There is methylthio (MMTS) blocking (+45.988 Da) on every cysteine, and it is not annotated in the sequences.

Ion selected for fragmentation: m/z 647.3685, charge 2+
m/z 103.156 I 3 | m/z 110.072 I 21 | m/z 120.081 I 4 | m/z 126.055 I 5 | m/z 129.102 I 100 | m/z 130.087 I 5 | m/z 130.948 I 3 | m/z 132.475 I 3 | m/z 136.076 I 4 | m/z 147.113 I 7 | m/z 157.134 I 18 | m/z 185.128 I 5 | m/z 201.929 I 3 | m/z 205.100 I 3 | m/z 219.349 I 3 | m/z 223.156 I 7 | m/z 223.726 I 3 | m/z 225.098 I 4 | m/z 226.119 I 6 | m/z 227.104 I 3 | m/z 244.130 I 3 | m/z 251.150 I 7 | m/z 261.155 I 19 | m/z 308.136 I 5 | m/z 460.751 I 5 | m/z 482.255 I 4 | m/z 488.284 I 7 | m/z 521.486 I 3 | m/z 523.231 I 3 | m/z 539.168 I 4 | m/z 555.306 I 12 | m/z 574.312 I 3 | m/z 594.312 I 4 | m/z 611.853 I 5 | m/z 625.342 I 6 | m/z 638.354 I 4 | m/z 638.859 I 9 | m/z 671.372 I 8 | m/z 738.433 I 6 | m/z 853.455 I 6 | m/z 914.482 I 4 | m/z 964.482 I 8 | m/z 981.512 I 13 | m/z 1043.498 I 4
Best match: ALKQDLHNINK (0.99)
Modified residues: none
Formula: C56H96N18O17
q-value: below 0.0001
Source protein: Uncharacterized protein LOC103508016 (LOC103508016, A0A1S3CZ45)
Protein positions: 92-102
Species: Diaphorina citri
Measured neutral mass: 1292.722 Da
Residues whose order the peaks leave open: none
Fragment annotation:
- Imm-H, 110.072
- y1-H2O+, 129.102
- y1-NH3+, 130.087
- y1+, 147.113
- a2+, 157.134
- b2+, 185.128
- int. LH-CO, 223.156
- y2-NH3+, 244.130
- int. LH, 251.150
- y2+, 261.155
- b8++, 460.751
- y8-H2O++, 482.255
- y4+, 488.284
- y9++, 555.306
- b10++, 574.312
- y10++, 611.853
- y5+, 625.342
- precursor-H2O++, 638.354
- precursor-NH3++, 638.859
- y6+, 738.433
- y7+, 853.455
- y8-NH3+, 964.482
- y8+, 981.512

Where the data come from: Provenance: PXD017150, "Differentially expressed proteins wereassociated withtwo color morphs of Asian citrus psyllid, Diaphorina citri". organism=Diaphorina citri. The proteins underwent trypsin digestion. The mass spectrometer was Q Exactive.